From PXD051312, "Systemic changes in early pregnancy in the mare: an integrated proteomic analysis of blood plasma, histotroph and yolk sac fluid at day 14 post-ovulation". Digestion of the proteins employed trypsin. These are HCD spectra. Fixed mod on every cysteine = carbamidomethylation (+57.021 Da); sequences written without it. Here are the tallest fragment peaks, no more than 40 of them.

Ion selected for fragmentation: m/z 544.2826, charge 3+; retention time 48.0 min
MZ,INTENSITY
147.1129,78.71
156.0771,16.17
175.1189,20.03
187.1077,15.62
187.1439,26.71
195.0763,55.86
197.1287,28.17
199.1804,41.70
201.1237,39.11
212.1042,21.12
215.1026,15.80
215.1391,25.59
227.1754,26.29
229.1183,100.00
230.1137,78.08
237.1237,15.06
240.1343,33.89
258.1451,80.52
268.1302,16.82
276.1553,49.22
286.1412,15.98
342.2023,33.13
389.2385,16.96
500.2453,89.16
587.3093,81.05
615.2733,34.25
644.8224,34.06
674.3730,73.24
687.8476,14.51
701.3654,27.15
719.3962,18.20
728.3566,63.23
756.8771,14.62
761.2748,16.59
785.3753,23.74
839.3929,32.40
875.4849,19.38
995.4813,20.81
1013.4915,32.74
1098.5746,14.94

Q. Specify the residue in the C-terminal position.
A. It is lysine (K).

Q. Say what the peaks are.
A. 147.1129 [y1 +K], 276.1553 [y2 +E], 389.2385 [y3 +I], 674.3730 [y6 +PST], 587.3093 [y10²⁺], 644.8224 [y11²⁺ +D], 701.3654 [y12²⁺ +I], 230.1137 [b2 +TQ], 258.1451 [y2-H2O], 756.8771 [y13-NH3²⁺], 212.1042 [b2-H2O], 268.1302 [int. PST-H2O], 286.1412 [int. PST], 342.2023 [int. IDL], 500.2453 [int. DLRD]

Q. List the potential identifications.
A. TQIDLRDDPSTIEK - 99%